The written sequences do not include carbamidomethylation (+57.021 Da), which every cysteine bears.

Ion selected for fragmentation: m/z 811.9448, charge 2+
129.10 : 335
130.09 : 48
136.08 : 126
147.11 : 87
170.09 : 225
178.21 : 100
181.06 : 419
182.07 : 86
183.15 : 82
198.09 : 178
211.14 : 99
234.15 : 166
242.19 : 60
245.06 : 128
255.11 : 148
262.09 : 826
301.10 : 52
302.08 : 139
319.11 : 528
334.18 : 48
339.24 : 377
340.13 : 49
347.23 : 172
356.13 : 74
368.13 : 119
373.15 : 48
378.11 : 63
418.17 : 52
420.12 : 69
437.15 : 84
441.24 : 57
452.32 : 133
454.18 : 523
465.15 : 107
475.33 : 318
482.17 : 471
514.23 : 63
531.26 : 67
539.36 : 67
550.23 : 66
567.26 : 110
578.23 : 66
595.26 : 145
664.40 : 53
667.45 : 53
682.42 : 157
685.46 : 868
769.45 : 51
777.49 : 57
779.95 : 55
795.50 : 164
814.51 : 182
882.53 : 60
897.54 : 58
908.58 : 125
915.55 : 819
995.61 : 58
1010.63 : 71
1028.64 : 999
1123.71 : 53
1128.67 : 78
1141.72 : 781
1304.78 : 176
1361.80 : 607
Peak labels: 147.11 = y1 +K; 234.15 = y2 +S; 347.23 = y3 +L; 475.33 = y4 +K; 685.46 = y6 +PI; 814.51 = y7 +E; 915.55 = y8 +T; 1028.64 = y9 +I; 1141.72 = y10 +I; 1304.78 = y11 +Y; 1361.80 = y12 +G; 262.09 = b2 +NM(ox); 319.11 = b3 +G; 482.17 = b4 +Y; 595.26 = b5 +I; 129.10 = y1-H2O; 130.09 = y1-NH3; 667.45 = y6-H2O; 897.54 = y8-H2O; 1010.63 = y9-H2O; 1123.71 = y10-H2O; 198.09 = b2-CH4SO; 245.06 = b2-NH3; 255.11 = b3-CH4SO; 301.10 = b3-H2O; 302.08 = b3-NH3; 418.17 = b4-CH4SO; 465.15 = b4-NH3; 531.26 = b5-CH4SO; 578.23 = b5-NH3; 454.18 = a4; 567.26 = a5; 779.95 = parent-CH4SO++; 183.15 = int(PI-CO); 211.14 = int(PI); 242.19 = int(IK); 334.18 = int(GYI); 339.24 = int(PIK); 368.13 = int(M(ox)GY); 441.24 = int(ITEP); 452.32 = int(PIKL); 539.36 = int(PIKLS); 136.08 = imm. Y
Leading candidate: NM(ox)GYIITEPIKLSK
Posterior probability: 99%
Formula: C73H123N17O22S
Mass error: +0.1 ppm
Matched intensity: 83%
Precursor neutral mass: 1621.875 Da

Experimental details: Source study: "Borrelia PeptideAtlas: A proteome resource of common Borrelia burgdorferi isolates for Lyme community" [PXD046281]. The sample under study is from Borreliella burgdorferi.